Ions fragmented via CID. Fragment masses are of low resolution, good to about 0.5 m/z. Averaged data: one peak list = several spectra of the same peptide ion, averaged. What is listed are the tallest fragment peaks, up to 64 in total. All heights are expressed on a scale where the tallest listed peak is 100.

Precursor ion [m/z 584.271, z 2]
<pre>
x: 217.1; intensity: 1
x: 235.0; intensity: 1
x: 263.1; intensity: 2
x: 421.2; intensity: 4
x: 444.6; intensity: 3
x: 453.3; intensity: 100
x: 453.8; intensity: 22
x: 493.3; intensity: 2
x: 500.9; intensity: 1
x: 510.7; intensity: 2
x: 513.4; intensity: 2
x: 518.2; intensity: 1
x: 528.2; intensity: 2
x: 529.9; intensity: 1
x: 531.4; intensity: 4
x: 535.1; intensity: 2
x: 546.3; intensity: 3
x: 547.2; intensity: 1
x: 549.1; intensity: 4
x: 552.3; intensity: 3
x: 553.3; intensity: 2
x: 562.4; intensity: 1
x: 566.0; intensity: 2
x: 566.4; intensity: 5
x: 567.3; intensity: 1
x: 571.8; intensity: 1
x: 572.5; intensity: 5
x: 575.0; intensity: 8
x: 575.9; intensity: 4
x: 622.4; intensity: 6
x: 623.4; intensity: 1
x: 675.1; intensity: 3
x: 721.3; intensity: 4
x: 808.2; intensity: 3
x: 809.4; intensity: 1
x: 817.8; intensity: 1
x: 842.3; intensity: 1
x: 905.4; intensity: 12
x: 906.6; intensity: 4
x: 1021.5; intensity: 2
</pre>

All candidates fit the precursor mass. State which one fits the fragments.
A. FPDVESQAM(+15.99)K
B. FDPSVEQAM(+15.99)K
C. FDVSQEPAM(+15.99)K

B = FDPSVEQAM(+15.99)K. The number of matched b and y ions is 5 for A, 11 for B and 5 for C.

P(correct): 99%
Peak annotations: 493.3 [y4], 622.4 [y5 +E], 721.3 [y6 +V], 808.2 [y7 +S], 905.4 [y8 +P], 453.3 [y8^2], 263.1 [b2 +FD], 546.3 [b5 +PSV], 675.1 [b6 +E], 623.4 [y5+i], 906.6 [y8+i]